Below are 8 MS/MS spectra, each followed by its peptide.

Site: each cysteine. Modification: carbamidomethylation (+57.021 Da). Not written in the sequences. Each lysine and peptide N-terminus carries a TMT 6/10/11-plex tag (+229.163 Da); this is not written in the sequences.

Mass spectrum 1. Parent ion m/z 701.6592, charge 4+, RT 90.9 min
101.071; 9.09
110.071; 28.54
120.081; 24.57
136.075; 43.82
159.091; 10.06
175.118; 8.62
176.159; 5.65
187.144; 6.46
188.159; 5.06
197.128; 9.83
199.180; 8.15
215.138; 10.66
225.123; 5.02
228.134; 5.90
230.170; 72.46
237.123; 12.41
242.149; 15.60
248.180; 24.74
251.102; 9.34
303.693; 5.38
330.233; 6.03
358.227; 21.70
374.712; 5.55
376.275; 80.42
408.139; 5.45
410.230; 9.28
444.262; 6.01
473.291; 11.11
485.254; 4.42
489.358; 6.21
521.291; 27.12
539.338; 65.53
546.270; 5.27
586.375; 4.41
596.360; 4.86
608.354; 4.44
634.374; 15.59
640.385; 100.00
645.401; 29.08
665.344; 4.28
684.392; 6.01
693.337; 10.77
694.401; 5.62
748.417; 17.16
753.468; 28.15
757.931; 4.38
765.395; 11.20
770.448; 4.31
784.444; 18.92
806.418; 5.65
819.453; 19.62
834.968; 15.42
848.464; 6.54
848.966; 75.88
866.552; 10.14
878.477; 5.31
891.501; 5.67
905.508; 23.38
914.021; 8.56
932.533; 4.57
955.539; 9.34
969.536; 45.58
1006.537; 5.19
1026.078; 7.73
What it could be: {"QYINAIKDYELQLITYK": "99%"}
Peak assignments: y3 (640.385), y1 (376.275), b10²⁺ (848.966), cleaved tag (230.170), y2 (539.338), b12²⁺ (969.536), immonium Y (136.075), b7²⁺ (645.401), y4 (753.468), b2 (521.291), b11²⁺ (905.508), b1 (358.227), b5 (819.453), b9²⁺ (784.444), b4 (748.417), internal LQ (242.149), b3 (634.374), internal KDYE (765.395), internal KD (473.291), internal IT (215.138), y5 (866.552), internal IT-H2O (197.128), immonium Q (101.071), b13²⁺ (1026.078), internal IT-CO (187.144), a1 (330.233), internal IN (228.134), b8-NH3²⁺ (694.401), internal DYE (408.139), b6 (932.533), internal IKD (586.375)

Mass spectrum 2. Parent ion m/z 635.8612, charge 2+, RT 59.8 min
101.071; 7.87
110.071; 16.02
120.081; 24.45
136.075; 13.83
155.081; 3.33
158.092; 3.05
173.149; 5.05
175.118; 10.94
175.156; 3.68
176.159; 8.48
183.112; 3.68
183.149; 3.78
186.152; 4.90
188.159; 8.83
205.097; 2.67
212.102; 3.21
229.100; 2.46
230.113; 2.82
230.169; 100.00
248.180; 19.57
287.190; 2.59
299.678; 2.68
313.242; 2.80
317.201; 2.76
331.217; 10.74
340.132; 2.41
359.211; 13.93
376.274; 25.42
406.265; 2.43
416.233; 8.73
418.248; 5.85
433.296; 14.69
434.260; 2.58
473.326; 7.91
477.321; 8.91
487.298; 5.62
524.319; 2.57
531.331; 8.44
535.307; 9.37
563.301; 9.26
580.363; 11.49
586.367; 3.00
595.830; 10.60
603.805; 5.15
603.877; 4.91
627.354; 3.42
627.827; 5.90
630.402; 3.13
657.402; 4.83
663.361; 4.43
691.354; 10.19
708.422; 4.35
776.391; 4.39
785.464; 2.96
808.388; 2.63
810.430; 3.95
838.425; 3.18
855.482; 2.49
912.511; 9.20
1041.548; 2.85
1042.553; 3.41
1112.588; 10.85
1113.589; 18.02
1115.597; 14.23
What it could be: {"EGFQFGK": "99%"}
Peak assignments: cleaved tag (230.169), y1 (376.274), immonium F (120.081), y2 (433.296), b1 (359.211), y3 (580.363), a1 (331.217), b4 (691.354), a3 (535.307), b3 (563.301), y6 (912.511), b2 (416.233), immonium Q (101.071), a4 (663.361), y4 (708.422), a5 (810.430), p-NH3²⁺ (627.354), b5 (838.425), y5 (855.482)

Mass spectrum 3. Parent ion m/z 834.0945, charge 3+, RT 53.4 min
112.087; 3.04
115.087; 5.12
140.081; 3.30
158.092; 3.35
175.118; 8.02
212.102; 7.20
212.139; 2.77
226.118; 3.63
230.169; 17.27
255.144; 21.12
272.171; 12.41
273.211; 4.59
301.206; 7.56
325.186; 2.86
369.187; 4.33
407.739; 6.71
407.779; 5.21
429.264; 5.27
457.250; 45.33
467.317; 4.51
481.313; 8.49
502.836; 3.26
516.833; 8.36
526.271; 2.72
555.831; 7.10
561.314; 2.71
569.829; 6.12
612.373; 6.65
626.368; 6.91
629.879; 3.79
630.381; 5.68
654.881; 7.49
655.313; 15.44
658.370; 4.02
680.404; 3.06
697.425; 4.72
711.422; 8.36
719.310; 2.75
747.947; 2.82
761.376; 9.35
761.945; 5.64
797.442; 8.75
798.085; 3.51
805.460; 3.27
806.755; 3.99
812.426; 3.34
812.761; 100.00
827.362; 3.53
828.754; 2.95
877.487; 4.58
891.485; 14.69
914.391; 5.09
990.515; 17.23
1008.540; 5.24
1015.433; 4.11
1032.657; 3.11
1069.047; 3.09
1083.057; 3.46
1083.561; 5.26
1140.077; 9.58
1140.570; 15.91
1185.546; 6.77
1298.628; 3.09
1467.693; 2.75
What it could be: {"AQTQRPNLIGLTSGDM(+15.99)DANPR": "99%"}
Peak assignments: p-CH4SO³⁺ (812.761), y4 (457.250), y2-NH3 (255.144), cleaved tag (230.169), y6-CH4SO (655.313), b15²⁺ (891.485), y2 (272.171), b5-NH3 (797.442), b11²⁺ (711.422), y1 (175.118), b1 (301.206), b10²⁺ (654.881), b9²⁺ (626.368), y12-CH4SO (1185.546), b5²⁺ (407.739), b8²⁺ (569.829), b12²⁺ (761.945), b2 (429.264), b7-NH3 (1008.540), y9-CH4SO (914.391), a1 (273.211), y3-NH3 (369.187), b4 (658.370), y8-CH4SO (827.362), y1-NH3 (158.092), b13²⁺ (805.460), y13-CH4SO (1298.628), immonium R-NH3 (112.087), internal PNL (325.186), y6 (719.310), b8-NH3²⁺ (561.314)

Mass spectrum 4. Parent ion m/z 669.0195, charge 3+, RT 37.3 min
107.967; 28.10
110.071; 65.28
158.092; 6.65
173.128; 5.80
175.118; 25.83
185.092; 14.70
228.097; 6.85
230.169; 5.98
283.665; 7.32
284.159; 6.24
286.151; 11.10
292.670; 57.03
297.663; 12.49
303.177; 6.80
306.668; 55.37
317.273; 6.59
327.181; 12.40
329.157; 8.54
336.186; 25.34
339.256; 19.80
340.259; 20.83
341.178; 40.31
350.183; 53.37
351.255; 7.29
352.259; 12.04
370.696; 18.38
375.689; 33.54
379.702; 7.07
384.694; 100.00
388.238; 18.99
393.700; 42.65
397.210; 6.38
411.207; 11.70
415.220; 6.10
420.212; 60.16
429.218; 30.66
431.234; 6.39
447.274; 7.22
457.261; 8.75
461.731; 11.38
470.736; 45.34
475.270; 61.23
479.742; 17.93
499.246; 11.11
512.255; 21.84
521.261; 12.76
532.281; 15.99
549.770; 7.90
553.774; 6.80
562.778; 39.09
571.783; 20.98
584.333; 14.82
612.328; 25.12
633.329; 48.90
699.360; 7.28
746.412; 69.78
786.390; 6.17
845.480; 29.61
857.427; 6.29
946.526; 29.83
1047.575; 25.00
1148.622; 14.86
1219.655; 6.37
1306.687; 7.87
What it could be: {"SASHSSATTTVLTTQQR": "99%"}
Peak assignments: b6-H2O²⁺ (384.694), y6 (746.412), immonium H (110.071), b3 (475.270), b7-H2O²⁺ (420.212), b4²⁺ (306.668), b5²⁺ (350.183), y5 (633.329), b8-H2O²⁺ (470.736), b6²⁺ (393.700), b5-H2O²⁺ (341.178), b7²⁺ (429.218), y8 (946.526), y7 (845.480), y1 (175.118), b4 (612.328), y9 (1047.575), b10-H2O²⁺ (571.783), b2 (388.238), b8²⁺ (479.742), y4 (532.281), y10 (1148.622), a4 (584.333), b9-H2O²⁺ (521.261), b4-H2O²⁺ (297.663), y2-NH3 (286.151), b3-H2O (457.261), y12 (1306.687), b5 (699.360), a3 (447.274), y2 (303.177), y1-NH3 (158.092), y3 (431.234), y11 (1219.655), b7 (857.427), b6 (786.390), cleaved tag (230.169)

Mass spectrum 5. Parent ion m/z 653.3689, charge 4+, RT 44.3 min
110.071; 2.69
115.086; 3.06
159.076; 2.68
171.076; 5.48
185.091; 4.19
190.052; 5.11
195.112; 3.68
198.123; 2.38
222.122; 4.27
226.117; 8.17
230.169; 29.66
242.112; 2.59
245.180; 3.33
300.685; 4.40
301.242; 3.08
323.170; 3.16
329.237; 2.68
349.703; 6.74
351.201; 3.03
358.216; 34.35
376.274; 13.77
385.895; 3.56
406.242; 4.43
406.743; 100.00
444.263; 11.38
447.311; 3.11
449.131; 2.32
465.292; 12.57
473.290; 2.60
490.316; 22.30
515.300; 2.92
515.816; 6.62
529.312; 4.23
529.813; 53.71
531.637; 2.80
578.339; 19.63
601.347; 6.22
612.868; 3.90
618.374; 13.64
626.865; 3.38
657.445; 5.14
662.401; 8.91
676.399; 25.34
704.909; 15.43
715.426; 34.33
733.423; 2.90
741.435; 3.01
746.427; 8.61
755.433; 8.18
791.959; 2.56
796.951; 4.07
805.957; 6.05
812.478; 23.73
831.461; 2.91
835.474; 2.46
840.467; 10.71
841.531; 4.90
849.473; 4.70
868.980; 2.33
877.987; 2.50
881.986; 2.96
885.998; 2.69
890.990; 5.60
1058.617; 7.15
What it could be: {"VDAGKEPPVGTTSTPPQNK": "99%"}
Peak assignments: y5²⁺ (406.743), b6²⁺ (529.813), y4²⁺ (358.216), y4 (715.426), cleaved tag (230.169), b9²⁺ (676.399), y5 (812.478), y2 (490.316), b7²⁺ (578.339), b10²⁺ (704.909), y1 (376.274), y3 (618.374), b5²⁺ (465.292), b2 (444.263), b13-H2O²⁺ (840.467), b11-H2O²⁺ (746.427), b11²⁺ (755.433), internal PQ (226.117), b6 (1058.617), y4-NH3²⁺ (349.703), y3-NH3 (601.347), b12²⁺ (805.957), b14-H2O²⁺ (890.990), b13²⁺ (849.473), b12-H2O²⁺ (796.951), internal PP (195.112), b8²⁺ (626.865), internal PPQ (323.170), a1 (301.242), internal PPVG (351.201), b3 (515.300), internal GT (159.076), b1 (329.237), y2-NH3 (473.290), internal PQ-CO (198.123)

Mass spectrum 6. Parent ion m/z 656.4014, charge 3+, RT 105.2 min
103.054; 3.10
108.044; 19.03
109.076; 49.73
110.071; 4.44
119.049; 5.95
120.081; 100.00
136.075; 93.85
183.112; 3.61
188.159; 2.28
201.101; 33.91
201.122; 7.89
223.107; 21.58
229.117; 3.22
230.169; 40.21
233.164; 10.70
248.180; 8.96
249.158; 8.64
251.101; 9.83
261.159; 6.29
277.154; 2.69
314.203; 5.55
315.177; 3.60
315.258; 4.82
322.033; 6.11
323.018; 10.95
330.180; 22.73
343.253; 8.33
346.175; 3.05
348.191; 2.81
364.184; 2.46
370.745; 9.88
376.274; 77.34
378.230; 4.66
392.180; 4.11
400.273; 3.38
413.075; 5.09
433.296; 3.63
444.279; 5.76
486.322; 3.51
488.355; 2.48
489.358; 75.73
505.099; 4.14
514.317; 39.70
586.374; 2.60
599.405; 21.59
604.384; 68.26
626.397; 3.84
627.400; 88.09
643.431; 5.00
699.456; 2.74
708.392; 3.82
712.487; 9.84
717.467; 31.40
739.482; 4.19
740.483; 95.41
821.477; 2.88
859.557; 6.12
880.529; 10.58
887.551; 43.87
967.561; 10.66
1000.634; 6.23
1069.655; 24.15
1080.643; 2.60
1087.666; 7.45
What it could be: {"IGNLLFLSYLDIK": "99%"}
Peak assignments: immonium F (120.081), b5 (740.483), immonium Y (136.075), b4 (627.400), y1 (376.274), y2 (489.358), y3 (604.384), b6 (887.551), cleaved tag (230.169), b3 (514.317), y4 (717.467), b8-H2O (1069.655), internal FLS-H2O (330.180), a4 (599.405), internal SY-CO (223.107), internal LF-CO (233.164), y6 (967.561), y5 (880.529), a5 (712.487), internal SY (251.101), internal YL-CO (249.158), b1 (343.253), internal LS (201.122), b8 (1087.666), internal LF (261.159), b7 (1000.634), a6 (859.557), a1 (315.258), internal YLD (392.180), internal LS-H2O (183.112), a3 (486.322), b2 (400.273), internal LD (229.117), internal LSY-H2O (346.175), internal FLS (348.191), y4-H2O (699.456), internal YL (277.154), y3-H2O (586.374), y7 (1080.643), internal LSY (364.184)

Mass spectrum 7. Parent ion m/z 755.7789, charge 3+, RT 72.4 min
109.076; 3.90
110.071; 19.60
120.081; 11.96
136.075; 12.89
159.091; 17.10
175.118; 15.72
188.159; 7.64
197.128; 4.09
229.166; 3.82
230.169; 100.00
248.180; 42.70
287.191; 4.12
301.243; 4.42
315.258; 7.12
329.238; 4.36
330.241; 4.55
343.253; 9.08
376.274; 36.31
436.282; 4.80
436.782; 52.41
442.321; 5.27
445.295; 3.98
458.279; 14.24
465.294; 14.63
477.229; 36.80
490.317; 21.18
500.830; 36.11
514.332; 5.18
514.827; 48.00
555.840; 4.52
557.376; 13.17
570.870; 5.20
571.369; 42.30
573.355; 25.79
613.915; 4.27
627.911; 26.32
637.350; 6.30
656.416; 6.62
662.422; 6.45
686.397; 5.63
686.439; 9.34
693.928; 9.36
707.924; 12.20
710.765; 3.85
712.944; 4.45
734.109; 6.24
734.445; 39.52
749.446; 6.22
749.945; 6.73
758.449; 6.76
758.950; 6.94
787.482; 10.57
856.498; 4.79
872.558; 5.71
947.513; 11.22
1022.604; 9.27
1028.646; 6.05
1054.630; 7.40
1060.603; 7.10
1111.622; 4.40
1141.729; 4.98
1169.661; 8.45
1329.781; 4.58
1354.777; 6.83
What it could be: {"GLKDGVILCTLM(+15.99)NK": "99%"}
Peak assignments: cleaved tag (230.169), b4²⁺ (436.782), b6²⁺ (514.827), b7²⁺ (571.369), p-CH4SO³⁺ (734.445), y1 (376.274), b8²⁺ (627.911), y3-CH4SO (573.355), y2 (490.317), b5²⁺ (465.294), b9²⁺ (707.924), y6-CH4SO (947.513), y5-CH4SO (787.482), y4-CH4SO (686.439), y7-CH4SO (1060.603), b10²⁺ iso1 (758.950), b10²⁺ (758.449), b10-H2O²⁺ iso1 (749.945), y3 (637.350), b10-H2O²⁺ (749.446), b6 (1028.646), b4 (872.558), b7 (1141.729), b1 (287.191)

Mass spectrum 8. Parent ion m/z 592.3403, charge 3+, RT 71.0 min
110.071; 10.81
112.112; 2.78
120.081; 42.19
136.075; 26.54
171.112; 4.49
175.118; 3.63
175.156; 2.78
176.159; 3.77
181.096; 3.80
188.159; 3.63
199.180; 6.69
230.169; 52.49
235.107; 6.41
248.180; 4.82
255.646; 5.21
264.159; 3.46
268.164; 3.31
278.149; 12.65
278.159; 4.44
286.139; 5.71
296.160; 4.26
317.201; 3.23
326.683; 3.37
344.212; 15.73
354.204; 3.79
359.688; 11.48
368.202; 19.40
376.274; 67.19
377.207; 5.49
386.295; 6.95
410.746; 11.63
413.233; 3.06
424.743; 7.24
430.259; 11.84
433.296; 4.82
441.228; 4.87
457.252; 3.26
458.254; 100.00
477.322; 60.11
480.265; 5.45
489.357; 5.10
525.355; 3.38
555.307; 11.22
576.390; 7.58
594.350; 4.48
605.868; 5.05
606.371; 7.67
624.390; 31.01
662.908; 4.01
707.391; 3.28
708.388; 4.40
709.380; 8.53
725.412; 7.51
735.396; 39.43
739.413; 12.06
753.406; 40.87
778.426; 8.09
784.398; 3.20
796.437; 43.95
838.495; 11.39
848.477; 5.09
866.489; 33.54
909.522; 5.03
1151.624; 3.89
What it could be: {"NNPPTLIGDFTK": "99%"}
Peak assignments: b2 (458.254), y1 (376.274), y2 (477.322), cleaved tag (230.169), y5 (796.437), immonium F (120.081), b5 (753.406), b5-H2O (735.396), b6 (866.489), y3 (624.390), b1 (344.212), internal PPT-H2O (278.149), y4 (739.413), a2 (430.259), a6 (838.495), b3 (555.307), y5-H2O (778.426), a5 (725.412), internal IGD (286.139), b6-H2O (848.477), y6 (909.522), b2-NH3 (441.228), internal IG (171.112), internal PPT (296.160), b9 (1151.624), y11-H2O²⁺ (707.391)

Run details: The sample was prepared from Mus musculus. Recorded for this sample: material: CD4+ T cell blasts; extract: streptavidin affinity purification; mixed: p110δ-AviTag vs control pull-down, unstimulated vs TCR-stimulated. Protein cleavage by trypsin. Peptides were fragmented with HCD and the spectra were recorded on Q Exactive Plus.